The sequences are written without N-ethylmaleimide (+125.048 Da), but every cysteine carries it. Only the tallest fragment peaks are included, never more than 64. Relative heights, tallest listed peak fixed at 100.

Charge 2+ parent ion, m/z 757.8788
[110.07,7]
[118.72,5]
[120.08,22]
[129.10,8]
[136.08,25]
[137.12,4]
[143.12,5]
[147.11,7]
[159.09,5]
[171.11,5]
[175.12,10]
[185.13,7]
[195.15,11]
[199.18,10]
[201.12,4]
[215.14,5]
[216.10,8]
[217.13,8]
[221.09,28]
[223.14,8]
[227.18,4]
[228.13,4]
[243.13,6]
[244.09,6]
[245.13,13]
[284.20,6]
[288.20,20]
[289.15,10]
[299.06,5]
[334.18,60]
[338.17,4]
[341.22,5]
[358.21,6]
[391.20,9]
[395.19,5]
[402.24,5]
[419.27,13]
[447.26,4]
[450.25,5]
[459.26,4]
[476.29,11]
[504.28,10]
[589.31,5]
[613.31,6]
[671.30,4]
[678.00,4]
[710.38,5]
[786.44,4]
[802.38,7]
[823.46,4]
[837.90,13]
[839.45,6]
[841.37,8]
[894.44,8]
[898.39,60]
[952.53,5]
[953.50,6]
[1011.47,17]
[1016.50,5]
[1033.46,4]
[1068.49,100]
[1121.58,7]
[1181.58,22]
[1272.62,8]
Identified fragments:
y1 175.12
y4 450.25
y5 613.31
y6 841.37
y7 898.39
y8 1011.47
y9 1068.49
y10 1181.58
b2 221.09
b3 334.18
b4 447.26
b5 504.28
a4 419.27
a5 476.29
int GL-CO 143.12
int GL 171.11
int LI-CO 199.18
int LI 227.18
int GLG 228.13
int GLI 284.20
int GLIG 341.22
F immonium 120.08
Y immonium 136.08
Peptide call: YGLIGLGCYGAFR, probability 99%
Theoretical neutral mass: 1513.7388 Da | Mass error: +2.8 ppm | Cleavages seen: 9 of 12 | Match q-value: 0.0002 | Protein: RE12073p (Trabd, Q9VG01) | Taxon: Drosophila melanogaster | Order not shown by the fragments: Y1-G2, G10-F12

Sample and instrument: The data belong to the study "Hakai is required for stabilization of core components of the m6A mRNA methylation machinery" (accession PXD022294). Organism(s): Drosophila melanogaster. Sample conditions: strain: S2R+; material: cells; silac mix: Hakai knockdown (heavy) vs lacZ control knockdown (light), forward. Protease used: trypsin. Spectra were recorded on Q Exactive Plus using HCD fragmentation.